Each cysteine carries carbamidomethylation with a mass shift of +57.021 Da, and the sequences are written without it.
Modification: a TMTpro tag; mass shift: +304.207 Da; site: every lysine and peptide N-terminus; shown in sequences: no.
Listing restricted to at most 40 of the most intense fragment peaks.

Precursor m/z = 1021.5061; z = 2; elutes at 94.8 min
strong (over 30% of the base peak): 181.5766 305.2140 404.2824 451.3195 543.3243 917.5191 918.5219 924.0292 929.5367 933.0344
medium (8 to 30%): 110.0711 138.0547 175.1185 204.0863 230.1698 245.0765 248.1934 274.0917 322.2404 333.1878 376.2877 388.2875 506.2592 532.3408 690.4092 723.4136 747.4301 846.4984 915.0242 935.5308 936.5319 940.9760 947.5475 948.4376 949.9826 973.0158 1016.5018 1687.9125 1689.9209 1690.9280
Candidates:
#1 VQGTGVT(ph)PPPT(ph)PLGTR	confident, 99%
Chemical formula: C77[13C]7H143N21[15N]2O31P2
Calculated monoisotopic mass: 2040.9971 Da
Source protein: Pyridoxal-dependent decarboxylase domain-containing protein 1 (Pdxdc1, Q99K01)
Observed mass: 2040.998 Da
Assignments: [(175.1185, "y1"), (333.1878, "y3"), (543.3243, "y5"), (404.2824, "b1"), (532.3408, "b2"), (690.4092, "b4"), (747.4301, "b5"), (846.4984, "b6"), (723.4136, "y7-H3PO4"), (917.5191, "y9-H3PO4"), (929.5367, "b7-H3PO4"), (376.2877, "a1"), (305.2140, "cleaved tag"), (918.5219, "y9-H3PO4 isotope")]

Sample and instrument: Sample: Mus musculus. The study asks how the Parkinson's disease-linked LRRK2 G2019S variant, and a kinase-dead D1994A mutant, change LRRK2 substrate phosphorylation in mouse bone marrow-derived macrophages after lysosomal damage. Wild-type and mutant macrophages, untreated or treated with LLOMe, were compared by TMTpro 16-plex proteomics and phosphoproteomics with four replicates per condition. Experimental condition: material: bone marrow-derived macrophages. The digestion used trypsin. MS/MS on Orbitrap Eclipse, fragmentation by HCD.